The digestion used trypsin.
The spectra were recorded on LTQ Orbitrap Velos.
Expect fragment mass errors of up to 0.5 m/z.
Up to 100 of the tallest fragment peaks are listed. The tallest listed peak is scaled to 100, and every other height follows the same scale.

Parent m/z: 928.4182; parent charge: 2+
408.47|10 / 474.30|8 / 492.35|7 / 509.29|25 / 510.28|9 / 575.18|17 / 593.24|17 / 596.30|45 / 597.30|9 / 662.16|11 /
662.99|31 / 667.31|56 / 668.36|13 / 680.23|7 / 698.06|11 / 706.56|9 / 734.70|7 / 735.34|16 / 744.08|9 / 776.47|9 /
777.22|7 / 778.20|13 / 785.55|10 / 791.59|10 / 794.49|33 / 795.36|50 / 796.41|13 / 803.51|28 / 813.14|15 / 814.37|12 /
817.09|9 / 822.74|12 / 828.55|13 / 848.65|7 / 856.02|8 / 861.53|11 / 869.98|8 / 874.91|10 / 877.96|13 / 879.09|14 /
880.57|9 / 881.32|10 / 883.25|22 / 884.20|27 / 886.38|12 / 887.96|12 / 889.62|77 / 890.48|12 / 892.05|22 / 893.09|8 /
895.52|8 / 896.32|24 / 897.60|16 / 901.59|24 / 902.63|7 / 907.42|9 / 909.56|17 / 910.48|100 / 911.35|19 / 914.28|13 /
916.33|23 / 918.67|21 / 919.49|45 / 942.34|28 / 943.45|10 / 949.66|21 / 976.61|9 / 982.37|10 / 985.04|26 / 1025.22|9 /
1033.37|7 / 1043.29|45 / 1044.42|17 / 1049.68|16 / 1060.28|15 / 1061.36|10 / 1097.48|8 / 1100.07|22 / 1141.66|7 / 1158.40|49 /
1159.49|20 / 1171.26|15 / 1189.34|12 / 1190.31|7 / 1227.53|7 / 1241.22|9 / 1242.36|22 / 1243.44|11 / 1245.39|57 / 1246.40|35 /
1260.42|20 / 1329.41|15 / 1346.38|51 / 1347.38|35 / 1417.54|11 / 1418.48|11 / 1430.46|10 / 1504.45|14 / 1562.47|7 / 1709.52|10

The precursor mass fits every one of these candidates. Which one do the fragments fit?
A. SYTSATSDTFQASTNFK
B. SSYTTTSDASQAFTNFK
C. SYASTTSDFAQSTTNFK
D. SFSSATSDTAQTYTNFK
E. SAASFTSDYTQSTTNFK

A. Per candidate, the matched b and y ions number 21 for A, 8 for B, 16 for C, 8 for D and 7 for E.

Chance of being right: 99%
Interpreted peaks: y(4) = 509.29; b(6)-H2O = 593.24; y(5) = 596.30; y(5) M+1 = 597.30; y(6) = 667.31; y(6) M+1 = 668.36; b(7)-H2O = 680.23; b(7) = 698.06; y(7)-H2O = 777.22; y(7)-NH3 = 778.20; y(7) = 795.36; y(7) M+1 = 796.41; y(15)++ = 803.51; b(8) = 813.14; b(9)-H2O = 896.32; b(9) = 914.28; parent-H2O++ = 919.49; y(8) = 942.34; y(8) M+1 = 943.45; a(10) = 1033.37; y(9) = 1043.29; y(9) M+1 = 1044.42; y(10) = 1158.40; y(10) M+1 = 1159.49; b(11) = 1189.34; b(11) M+1 = 1190.31; y(11)-H2O = 1227.53; b(12)-H2O = 1242.36; b(12)-H2O M+1 = 1243.44; y(11) = 1245.39; y(11) M+1 = 1246.40; b(12) = 1260.42; b(13)-H2O or y(12)-NH3 = 1329.41; y(12) = 1346.38; y(13) = 1417.54; y(13) M+1 = 1418.48; b(14)-H2O = 1430.46; y(14) = 1504.45; b(15) = 1562.47; b(16) = 1709.52